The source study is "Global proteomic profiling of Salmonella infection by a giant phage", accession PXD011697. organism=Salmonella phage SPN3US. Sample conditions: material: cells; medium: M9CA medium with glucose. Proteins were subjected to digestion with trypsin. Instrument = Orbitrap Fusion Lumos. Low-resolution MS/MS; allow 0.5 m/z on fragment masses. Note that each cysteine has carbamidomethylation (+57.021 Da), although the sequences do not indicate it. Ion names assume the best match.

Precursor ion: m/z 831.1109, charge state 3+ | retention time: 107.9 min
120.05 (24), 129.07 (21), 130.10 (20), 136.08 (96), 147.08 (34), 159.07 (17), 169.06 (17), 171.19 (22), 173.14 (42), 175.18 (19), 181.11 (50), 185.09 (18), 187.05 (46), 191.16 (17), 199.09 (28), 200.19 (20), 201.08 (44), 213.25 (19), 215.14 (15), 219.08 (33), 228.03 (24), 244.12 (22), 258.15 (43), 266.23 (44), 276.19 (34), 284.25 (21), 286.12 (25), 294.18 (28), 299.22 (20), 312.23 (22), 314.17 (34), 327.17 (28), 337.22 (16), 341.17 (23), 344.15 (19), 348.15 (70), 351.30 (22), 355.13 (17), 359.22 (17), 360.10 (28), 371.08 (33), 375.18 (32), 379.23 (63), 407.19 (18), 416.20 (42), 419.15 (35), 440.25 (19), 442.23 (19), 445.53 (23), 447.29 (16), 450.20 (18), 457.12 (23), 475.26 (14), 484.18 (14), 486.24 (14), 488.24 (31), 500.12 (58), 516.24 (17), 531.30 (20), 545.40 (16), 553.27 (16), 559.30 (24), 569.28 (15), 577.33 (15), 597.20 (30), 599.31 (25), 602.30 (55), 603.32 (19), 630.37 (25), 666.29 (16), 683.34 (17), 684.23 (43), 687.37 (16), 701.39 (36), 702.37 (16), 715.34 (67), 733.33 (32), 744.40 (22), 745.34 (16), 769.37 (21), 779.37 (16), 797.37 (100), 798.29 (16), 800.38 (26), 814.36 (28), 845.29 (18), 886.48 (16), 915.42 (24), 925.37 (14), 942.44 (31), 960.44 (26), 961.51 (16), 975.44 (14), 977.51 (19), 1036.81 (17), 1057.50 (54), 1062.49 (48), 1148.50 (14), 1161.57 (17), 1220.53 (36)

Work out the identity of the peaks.
797.37 = b8, 136.08 = imm Y, 348.15 = b3, 715.34 = y6, 602.30 = y5, 1057.50 = y9, 201.08 = b2, 684.23 = b7, 173.14 = a2, 1220.53 = y10, 419.15 = b4, 147.08 = y1, 276.19 = y2, 375.18 = y3, 488.24 = y4, 942.44 = y8, 814.36 = y7, 769.37 = a8, 129.07 = y1-H2O, 603.32 = y5 M+1, 977.51 = b10-H2O, 516.24 = b5, 779.37 = b8-H2O, 798.29 = b8 M+1, 666.29 = b7-H2O

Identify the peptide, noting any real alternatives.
{"SIM[Oxidation]APPALPTLYYDQVLNLVEK": "secure"}

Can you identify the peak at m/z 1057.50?
The ion y9 accounts for m/z 1057.50: the last 9 residues (DQVLNLVEK), charge 1+.

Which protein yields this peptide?
Uncharacterized protein (SPN3US_0074, G5DEG7), residues 58 to 79.